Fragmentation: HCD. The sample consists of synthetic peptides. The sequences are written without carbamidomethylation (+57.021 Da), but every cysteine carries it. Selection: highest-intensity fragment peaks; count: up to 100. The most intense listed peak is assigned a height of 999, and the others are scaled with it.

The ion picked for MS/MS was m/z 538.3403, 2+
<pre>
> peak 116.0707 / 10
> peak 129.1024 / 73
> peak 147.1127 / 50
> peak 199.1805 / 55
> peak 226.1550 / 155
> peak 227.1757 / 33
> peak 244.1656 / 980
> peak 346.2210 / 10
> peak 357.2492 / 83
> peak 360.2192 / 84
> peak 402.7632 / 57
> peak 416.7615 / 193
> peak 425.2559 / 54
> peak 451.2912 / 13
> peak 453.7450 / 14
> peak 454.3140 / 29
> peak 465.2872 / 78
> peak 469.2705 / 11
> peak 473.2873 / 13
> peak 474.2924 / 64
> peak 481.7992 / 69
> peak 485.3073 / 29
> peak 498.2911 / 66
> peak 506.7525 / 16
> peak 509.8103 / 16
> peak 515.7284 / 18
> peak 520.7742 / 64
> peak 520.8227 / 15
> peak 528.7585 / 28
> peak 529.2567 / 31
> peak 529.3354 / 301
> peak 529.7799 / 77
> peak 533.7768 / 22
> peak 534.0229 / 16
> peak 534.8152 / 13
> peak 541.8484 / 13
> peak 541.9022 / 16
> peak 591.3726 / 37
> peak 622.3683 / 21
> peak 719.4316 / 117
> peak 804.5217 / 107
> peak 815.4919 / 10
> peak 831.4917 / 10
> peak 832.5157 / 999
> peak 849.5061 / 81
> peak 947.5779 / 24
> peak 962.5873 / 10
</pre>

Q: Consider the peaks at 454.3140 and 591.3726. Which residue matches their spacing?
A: Subtraction gives 137.0586, which matches the residue mass of histidine (H) (137.0589).

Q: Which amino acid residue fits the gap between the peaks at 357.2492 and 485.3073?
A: Peak-to-peak difference 128.0581; matches glutamine (Q), residue mass 128.0586.

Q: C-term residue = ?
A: Lysine (K).

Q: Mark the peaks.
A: 147.1127 -> y1 +K; 244.1656 -> y2 +P; 357.2492 -> y3 +L; 485.3073 -> y4 +Q; 622.3683 -> y5 +H; 849.5061 -> y7 +AR; 425.2559 -> y7 2+; 962.5873 -> y8 +L; 481.7992 -> y8 2+; 227.1757 -> b2 +IL; 454.3140 -> b4 +AR; 591.3726 -> b5 +H; 719.4316 -> b6 +Q; 360.2192 -> b6 2+; 832.5157 -> b7 +L; 416.7615 -> b7 2+; 465.2872 -> b8 2+ +P; 129.1024 -> y1-H2O; 226.1550 -> y2-H2O; 473.2873 -> y8-NH3 2+; 815.4919 -> b7-NH3; 199.1805 -> a2; 804.5217 -> a7; 529.3354 -> p-H2O 2+

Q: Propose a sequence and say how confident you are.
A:
- ILARHQLPK	0.99

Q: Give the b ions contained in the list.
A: b2, b4, b5, b6, b7 and b8.

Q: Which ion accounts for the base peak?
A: The ion b7 gives the peak at m/z 832.5157; it corresponds to the first 7 residues (ILARHQL), charge 1+.